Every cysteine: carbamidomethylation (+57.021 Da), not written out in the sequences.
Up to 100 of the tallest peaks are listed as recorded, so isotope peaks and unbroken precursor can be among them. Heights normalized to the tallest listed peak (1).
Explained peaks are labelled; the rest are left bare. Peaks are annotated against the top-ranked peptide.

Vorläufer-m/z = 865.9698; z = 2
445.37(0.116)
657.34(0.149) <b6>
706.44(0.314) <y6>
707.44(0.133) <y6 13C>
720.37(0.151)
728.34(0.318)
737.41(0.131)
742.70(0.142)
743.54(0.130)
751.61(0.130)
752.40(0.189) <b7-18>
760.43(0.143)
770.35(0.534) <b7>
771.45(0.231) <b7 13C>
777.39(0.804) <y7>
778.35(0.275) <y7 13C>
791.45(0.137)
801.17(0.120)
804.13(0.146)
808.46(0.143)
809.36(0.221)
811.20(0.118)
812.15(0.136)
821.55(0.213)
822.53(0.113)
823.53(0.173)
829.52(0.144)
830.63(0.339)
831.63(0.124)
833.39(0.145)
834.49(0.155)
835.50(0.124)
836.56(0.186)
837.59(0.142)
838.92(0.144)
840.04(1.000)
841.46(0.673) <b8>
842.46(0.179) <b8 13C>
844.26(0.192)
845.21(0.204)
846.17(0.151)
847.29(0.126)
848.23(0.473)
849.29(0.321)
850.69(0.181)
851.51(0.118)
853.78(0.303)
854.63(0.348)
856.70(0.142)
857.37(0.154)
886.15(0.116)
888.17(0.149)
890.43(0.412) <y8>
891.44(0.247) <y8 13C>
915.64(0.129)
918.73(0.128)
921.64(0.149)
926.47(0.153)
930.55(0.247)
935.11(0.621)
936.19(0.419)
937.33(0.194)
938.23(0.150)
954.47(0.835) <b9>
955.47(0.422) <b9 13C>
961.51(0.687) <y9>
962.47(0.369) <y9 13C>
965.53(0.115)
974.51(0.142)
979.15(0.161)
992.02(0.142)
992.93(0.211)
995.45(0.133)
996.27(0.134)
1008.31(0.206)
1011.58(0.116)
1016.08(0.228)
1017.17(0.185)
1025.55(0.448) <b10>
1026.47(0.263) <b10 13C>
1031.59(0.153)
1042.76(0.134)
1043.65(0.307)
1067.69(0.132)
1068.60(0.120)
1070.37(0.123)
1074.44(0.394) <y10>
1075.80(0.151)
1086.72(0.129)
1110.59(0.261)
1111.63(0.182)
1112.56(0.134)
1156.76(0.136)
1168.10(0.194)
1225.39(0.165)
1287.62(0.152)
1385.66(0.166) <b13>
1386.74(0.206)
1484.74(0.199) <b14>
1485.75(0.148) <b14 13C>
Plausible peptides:
#1 ETLEALIALANFVVNN 0.99
Modifications: none; Chemical formula: C78H127N19O25; Intensity explained: 35%; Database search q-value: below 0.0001; Protein: Carboxypeptidase B (CGI_10018535, K1RCT9); Measured neutral mass: 1729.925 Da; Order taken from the database: E1-L6, N11-V13

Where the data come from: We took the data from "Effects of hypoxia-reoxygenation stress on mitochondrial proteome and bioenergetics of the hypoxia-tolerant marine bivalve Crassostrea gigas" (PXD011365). Taxonomy: Magallana gigas. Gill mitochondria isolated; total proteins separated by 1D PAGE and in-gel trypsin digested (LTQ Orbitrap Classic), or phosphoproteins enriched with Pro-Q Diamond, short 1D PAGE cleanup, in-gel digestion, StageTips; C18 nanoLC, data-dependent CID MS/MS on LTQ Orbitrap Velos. The sample: material: gill mitochondria; extract: phosphoprotein-enriched mitochondrial proteins. Digestion enzyme: trypsin. Fragments were measured at unit resolution, so match them within 0.5 m/z.